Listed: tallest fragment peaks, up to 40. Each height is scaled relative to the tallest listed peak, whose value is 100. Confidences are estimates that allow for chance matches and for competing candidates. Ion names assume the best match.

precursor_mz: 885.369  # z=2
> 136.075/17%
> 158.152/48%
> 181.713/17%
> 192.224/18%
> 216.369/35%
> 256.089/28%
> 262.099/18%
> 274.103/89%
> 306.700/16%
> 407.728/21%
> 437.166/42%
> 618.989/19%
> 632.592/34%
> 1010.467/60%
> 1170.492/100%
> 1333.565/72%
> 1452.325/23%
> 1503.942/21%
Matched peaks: {"1010.467": "y9", "1170.492": "y10 +C(cam)", "1333.565": "y11 +Y", "274.103": "b3 +SDA", "437.166": "b4 +Y", "256.089": "b3-H2O", "136.075": "immonium Y"}
Potential peptides: {"SDAYYC(cam)TGDVTAW(diox)TK": "unlikely, 35%", "another sequence or form": "likely, 65%"}
Measured neutral mass: 1768.723 Da

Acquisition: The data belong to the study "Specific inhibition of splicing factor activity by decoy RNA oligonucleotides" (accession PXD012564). The sample was obtained from Homo sapiens. Sample details: strain: HEK293; material: nuclear extract; extract: biotinylated RNA oligonucleotide pull-down. Proteolytic enzyme: trypsin. The mass spectrometer was Q Exactive. The software merged each recognised isotope cluster into one peak at charge 1.